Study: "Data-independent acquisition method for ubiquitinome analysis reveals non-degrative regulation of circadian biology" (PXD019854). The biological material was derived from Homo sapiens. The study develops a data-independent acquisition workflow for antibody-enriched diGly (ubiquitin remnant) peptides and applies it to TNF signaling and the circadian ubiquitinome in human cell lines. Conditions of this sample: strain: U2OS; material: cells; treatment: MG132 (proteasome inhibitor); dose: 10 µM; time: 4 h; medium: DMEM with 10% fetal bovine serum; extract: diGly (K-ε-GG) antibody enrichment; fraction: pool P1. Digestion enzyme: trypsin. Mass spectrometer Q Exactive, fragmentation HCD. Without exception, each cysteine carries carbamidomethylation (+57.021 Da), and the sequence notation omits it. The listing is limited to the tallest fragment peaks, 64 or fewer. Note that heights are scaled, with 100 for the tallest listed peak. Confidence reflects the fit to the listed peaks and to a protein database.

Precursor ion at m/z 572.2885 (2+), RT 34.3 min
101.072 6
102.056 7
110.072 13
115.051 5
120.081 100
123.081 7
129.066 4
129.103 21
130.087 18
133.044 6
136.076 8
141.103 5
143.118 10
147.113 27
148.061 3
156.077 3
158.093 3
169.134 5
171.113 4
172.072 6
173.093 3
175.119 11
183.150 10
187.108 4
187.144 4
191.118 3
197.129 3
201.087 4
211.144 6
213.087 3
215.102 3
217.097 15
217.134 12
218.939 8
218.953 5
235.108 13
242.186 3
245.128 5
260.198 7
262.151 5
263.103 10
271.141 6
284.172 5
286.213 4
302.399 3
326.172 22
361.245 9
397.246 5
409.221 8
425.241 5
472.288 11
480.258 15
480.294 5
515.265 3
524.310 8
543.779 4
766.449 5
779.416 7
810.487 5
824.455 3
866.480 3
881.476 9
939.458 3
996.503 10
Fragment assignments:
147.113,y1 +K
260.198,y2 +L
361.245,y3 +T
524.310,y4 +Y
766.449,y5 +K(+114.04)
881.476,y6 +D
996.503,y7 +D
263.103,b2 +FD
129.103,y1-18
130.087,y1-17
242.186,y2-18
235.108,a2
120.081,imm(F)
136.076,imm(Y)
Hits:
1. FDDK(+114.04)YTLK | very strong, 99%
Precursor error: +1.4 ppm
Cleavages seen: 7 of 7
Protein match: Signal peptidase complex subunit 2 (SPCS2, Q15005)
Residues: 166-173
Observed mass: 1142.562 Da
Stretches of unproven order: none